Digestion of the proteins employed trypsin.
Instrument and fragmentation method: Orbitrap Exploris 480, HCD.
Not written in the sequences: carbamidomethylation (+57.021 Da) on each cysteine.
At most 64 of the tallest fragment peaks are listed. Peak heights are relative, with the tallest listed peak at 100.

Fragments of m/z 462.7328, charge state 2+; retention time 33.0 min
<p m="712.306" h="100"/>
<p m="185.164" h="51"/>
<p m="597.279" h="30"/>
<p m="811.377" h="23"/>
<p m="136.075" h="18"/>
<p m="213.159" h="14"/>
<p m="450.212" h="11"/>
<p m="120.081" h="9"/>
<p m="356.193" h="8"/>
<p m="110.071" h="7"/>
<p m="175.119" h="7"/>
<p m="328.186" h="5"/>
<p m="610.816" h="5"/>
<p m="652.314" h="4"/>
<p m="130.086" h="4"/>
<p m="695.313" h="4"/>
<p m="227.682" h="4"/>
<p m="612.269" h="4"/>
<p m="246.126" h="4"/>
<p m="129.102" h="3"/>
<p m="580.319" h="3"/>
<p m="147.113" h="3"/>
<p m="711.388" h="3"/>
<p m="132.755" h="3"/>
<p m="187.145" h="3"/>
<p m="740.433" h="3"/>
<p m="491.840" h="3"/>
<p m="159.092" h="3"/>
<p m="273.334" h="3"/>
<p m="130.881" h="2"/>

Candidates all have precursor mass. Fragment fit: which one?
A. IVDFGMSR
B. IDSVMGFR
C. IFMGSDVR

The answer is A.

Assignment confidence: 0.99
Fragment assignments: 120.08 is immonium F | 175.12 is y1 | 185.16 is a2 | 213.16 is b2 | 328.19 is b3 | 450.21 is y4 | 597.28 is y5 | 712.31 is y6 | 811.38 is y7